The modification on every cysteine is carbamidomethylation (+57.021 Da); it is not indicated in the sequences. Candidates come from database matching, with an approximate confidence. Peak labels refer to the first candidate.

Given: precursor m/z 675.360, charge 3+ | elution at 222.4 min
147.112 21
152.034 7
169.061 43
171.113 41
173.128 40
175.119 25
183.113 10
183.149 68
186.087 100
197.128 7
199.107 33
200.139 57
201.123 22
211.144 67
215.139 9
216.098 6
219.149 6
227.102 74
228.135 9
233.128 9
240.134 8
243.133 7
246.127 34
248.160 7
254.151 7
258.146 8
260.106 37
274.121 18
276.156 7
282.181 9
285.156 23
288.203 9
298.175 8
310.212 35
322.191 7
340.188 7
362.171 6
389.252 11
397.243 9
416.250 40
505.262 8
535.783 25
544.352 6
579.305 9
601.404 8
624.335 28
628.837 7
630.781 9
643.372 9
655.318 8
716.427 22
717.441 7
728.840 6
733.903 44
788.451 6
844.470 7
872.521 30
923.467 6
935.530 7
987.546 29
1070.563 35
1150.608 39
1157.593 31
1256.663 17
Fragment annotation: 147.11 is y1; 248.16 is y2; 416.25 is y4; 544.35 is y5; 844.47 is y7; 1070.56 is y9; 535.78 is y9²⁺; 1157.59 is y10; 579.31 is y10²⁺; 1256.66 is y11; 628.84 is y11²⁺; 733.90 is y13²⁺; 186.09 is b2; 285.16 is b3; 655.32 is b6; 169.06 is b2-NH3; 310.21 is internal-PIV; 397.24 is internal-PIVS
Assignment: GQVCLPIVSPENWKPATK 99%
Modifications: only the fixed ones | Elemental formula: C91H146N24O26S | Matched intensity: 34%

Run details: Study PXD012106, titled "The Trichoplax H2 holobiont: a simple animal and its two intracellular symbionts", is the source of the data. The sample material stems from Trichoplax sp. H2. FASP digestion of pooled Trichoplax (10 or 30 animals), 0.8-3 ug peptide, nanoLC 75 cm C18 column with 460 min gradient, Q Exactive Plus. Enzymatic digestion was performed using trypsin. Fragmentation was carried out by HCD.